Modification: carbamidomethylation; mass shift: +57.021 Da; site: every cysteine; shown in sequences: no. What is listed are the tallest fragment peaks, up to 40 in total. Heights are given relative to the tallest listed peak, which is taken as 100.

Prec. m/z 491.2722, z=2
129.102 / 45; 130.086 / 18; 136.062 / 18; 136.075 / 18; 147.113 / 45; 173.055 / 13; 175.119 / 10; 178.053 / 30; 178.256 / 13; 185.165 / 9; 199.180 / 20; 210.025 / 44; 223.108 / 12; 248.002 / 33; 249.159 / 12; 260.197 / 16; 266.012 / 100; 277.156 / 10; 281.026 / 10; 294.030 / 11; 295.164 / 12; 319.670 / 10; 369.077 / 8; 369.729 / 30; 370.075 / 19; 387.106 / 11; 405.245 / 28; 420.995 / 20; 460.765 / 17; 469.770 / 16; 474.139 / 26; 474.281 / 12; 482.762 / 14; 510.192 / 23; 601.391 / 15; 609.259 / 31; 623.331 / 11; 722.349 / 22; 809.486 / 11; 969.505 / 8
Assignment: (carb)-EAHEVILK (high, 90%)
Formula: C43H72N12O14
Calculated mass: 980.5291 Da
Mass error: +0.8 ppm
Matched intensity: 37%
Bonds covered: 7 of 7
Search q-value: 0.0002
Protein match: Glutathione S-transferase theta-1 (Gstt1, Q64471)
Organism: Mus musculus
Order taken from the database: none
Identified fragments: y1-H2O at 129.102, y1-NH3 at 130.086, y1 at 147.113, b1 at 173.055, y2 at 260.197, y6^2+ at 369.729, y7^2+ at 405.245, parent-NH3^2+ at 482.762, b4 at 510.192, y5 at 601.391, b5 at 609.259, b6 at 722.349, y7 at 809.486

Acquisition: The sample material stems from Mus musculus. Experimental condition: material: liver; time: adult; extract: 80S ribosome (monosome) proteins. Digested with trypsin. Acquisition: HCD on Orbitrap Fusion Lumos.